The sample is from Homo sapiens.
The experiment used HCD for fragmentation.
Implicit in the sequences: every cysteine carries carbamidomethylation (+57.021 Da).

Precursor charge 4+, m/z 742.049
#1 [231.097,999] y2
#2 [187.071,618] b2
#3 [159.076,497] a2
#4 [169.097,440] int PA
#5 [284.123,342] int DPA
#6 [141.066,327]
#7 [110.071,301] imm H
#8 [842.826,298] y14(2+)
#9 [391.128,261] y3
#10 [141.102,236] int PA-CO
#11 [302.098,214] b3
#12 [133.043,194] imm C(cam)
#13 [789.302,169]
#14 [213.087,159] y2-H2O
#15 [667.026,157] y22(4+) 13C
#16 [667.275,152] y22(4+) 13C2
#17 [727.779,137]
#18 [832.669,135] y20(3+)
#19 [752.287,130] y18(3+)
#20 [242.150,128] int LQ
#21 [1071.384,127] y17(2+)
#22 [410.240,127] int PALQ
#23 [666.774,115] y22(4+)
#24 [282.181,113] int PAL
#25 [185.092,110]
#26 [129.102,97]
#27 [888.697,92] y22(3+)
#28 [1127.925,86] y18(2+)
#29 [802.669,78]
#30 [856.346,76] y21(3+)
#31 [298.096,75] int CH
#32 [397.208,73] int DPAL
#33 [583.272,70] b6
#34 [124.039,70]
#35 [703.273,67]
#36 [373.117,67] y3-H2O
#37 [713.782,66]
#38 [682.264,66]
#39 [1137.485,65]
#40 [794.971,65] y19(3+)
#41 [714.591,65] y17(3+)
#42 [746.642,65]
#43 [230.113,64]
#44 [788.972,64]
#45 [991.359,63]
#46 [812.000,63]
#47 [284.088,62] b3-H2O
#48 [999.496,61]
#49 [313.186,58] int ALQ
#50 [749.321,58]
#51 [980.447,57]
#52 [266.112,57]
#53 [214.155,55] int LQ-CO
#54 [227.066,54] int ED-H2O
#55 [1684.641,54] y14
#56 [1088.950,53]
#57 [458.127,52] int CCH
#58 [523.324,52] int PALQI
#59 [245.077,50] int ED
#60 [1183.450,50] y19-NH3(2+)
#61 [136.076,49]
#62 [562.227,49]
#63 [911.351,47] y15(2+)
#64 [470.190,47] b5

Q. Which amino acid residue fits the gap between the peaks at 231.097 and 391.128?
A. gap=160.031; residue=cysteine (C) with carbamidomethylation; residue mass=160.031

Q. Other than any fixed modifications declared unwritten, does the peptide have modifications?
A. No, none to report.

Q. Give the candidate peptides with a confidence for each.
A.
#1 GEDPALQICCHPGCTPRPACCHCPD | very high, 99%